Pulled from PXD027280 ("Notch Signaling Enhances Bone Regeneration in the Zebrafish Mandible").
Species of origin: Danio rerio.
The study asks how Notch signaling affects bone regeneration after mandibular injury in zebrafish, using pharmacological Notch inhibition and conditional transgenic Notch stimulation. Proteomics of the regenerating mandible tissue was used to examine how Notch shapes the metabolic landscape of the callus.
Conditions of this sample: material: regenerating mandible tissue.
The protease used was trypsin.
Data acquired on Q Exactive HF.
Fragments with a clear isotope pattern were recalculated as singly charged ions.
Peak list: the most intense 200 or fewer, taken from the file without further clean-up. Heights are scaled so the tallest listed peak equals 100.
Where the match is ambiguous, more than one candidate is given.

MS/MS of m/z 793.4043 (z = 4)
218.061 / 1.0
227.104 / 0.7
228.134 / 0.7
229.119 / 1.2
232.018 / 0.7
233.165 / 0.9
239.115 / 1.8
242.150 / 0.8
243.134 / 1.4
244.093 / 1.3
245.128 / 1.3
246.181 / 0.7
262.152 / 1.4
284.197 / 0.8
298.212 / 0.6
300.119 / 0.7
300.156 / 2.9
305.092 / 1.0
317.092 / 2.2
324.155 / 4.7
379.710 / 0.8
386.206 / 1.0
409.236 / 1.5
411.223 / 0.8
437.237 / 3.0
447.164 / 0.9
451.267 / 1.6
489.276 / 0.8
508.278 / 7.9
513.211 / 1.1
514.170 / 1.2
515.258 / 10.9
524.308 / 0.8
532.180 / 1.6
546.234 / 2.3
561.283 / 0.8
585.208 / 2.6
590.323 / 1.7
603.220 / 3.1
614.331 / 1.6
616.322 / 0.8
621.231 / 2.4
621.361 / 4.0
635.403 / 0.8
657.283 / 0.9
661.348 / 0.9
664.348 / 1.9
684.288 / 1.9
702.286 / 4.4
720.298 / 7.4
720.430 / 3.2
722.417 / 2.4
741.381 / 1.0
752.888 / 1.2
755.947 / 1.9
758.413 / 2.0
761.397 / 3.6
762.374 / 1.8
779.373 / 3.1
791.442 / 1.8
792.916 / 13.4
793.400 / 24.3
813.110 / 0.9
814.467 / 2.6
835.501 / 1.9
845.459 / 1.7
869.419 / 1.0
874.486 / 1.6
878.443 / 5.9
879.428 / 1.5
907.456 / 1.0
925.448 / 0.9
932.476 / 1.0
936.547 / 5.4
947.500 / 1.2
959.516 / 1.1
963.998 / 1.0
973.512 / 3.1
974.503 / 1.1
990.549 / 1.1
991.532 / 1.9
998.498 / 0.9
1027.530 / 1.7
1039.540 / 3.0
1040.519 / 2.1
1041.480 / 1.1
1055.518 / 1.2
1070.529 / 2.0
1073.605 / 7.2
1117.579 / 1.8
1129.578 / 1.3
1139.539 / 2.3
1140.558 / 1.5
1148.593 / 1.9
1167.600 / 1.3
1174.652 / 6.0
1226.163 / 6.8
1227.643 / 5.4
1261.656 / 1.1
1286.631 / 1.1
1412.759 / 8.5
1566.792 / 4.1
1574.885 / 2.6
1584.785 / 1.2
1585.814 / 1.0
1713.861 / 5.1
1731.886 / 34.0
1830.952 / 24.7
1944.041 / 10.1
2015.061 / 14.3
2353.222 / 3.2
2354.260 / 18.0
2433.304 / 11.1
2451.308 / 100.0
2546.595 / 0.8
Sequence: SSC(cam)GSAAVPPELALVFGDTHTHTLSLLFSR
Estimated probability: 0.99
Precursor mass error: +0.5 ppm
Matched intensity: 72%
Backbone bonds with an ion: 16 of 29
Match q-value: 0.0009
Precursor neutral mass: 3169.588 Da
Fragment matches: {"262.15": "y2", "722.42": "y6", "835.50": "y7", "936.55": "y8", "1073.61": "y9", "1174.65": "y10", "1412.76": "y12", "1584.79": "y14", "1731.89": "y15", "1830.95": "y16", "1944.04": "y17", "2015.06": "y18", "2354.26": "y21", "2451.31": "y22", "1226.16": "y22(2+)", "874.49": "y24(3+)", "621.23": "b7", "720.30": "b8", "779.37": "b23(3+)", "245.13": "y2-NH3", "1566.79": "y14-H2O", "1713.86": "y15-H2O", "907.46": "y16-NH3(2+)", "964.00": "y17-NH3(2+)", "2433.30": "y22-H2O", "317.09": "b3-H2O", "532.18": "b6-H2O", "603.22": "b7-H2O", "702.29": "b8-H2O", "793.40": "p(4+)", "218.06": "int. C(cam)G", "227.10": "int. PE", "239.12": "int. TH", "242.15": "int. AAV", "243.13": "int. EL", "284.20": "int. ALV", "298.21": "int. LAL", "305.09": "int. SC(cam)G", "324.16": "int. PPE", "411.22": "int. PELA", "437.24": "int. PPEL", "508.28": "int. PPELA", "524.31": "int. PELAL", "621.36": "int. PPELAL"}